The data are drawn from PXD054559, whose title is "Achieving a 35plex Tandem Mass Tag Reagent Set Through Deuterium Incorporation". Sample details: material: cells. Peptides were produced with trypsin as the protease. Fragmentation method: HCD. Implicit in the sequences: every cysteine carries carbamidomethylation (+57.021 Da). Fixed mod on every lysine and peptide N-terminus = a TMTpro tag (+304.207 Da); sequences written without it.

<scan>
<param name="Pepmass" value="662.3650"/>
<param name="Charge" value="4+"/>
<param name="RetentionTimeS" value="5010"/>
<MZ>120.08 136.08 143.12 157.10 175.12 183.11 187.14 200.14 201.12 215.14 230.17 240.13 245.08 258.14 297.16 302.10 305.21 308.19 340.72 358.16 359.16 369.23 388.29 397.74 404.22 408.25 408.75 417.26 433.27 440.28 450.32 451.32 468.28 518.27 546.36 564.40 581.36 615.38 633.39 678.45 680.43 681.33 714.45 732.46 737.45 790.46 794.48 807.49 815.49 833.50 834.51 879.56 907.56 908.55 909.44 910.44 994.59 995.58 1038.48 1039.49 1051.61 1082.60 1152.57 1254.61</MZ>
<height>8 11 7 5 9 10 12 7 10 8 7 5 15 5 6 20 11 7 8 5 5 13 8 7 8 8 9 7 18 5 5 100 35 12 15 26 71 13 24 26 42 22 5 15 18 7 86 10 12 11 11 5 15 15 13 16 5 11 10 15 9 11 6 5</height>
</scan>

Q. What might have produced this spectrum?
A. YLVGGLSGVDEGLSSTENLK, 99%

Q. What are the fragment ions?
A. 451.32 -> y1, 564.40 -> y2, 678.45 -> y3, 807.49 -> y4, 995.58 -> y6, 1082.60 -> y7, 468.28 -> b1, 581.36 -> b2, 680.43 -> b3, 737.45 -> b4, 794.48 -> b5, 907.56 -> b6, 994.59 -> b7, 1051.61 -> b8, 790.46 -> y4-17, 440.28 -> a1, 879.56 -> a6, 157.10 -> int(VG), 183.11 -> int(LS-18), 201.12 -> int(LS), 240.13 -> int(GLS-18), 245.08 -> int(DE), 258.14 -> int(GLS), 302.10 -> int(DEG), 359.16 -> int(SGVD), 136.08 -> imm(Y), 305.21 -> tag ion

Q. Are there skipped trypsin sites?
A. No.

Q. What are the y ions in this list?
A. y1, y2, y3, y4, y6 and y7.

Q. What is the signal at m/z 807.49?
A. m/z 807.49 is due to y4, that is, the last 4 residues (ENLK), charge 1+.

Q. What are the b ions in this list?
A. b1, b2, b3, b4, b5, b6, b7 and b8.